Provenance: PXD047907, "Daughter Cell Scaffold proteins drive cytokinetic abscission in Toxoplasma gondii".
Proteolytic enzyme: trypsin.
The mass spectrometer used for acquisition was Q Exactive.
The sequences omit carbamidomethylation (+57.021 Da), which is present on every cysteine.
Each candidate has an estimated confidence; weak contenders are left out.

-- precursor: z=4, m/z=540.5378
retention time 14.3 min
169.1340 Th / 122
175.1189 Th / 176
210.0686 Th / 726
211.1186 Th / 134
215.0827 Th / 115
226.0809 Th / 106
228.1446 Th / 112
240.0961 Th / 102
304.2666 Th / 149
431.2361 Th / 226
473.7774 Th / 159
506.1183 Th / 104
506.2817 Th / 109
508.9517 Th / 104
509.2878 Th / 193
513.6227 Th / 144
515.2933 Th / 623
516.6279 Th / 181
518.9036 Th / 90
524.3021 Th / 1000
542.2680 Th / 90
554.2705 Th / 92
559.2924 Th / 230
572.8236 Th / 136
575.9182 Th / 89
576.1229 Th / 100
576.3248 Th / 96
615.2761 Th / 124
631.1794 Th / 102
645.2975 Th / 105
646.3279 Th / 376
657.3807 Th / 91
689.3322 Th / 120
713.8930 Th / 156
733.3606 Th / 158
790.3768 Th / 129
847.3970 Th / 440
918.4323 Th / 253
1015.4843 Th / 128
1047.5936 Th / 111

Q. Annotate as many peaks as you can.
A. y(1) +R at 175.1189 | y(3) +QQ at 431.2361 | y(4) +Q at 559.2924 | y(5) +S at 646.3279 | y(6) +S at 733.3606 | y(7) +G at 790.3768 | y(8) +G at 847.3970 | y(9) +A at 918.4323 | y(10) +P at 1015.4843 | b(2) +AR at 228.1446 | b(9)(2+) at 473.7774 | b(10) +T at 1047.5936 | b(10)(2+) at 524.3021 | b(11)(2+) +P at 572.8236 | b(15)(2+) at 713.8930 | y(4)-17 at 542.2680 | b(2)-17 at 211.1186 | b(10)-18(2+) at 515.2933

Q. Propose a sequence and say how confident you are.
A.
1) ARPKPAPVETPPAGGSSQQQR (prob. 0.99)

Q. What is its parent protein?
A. WD-40 repeat protein (TGGT1_234610, S7WBJ5), residues 2 to 22.

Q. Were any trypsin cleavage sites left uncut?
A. It has none.

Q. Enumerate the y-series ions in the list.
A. y1, y3, y4, y5, y6, y7, y8, y9 and y10.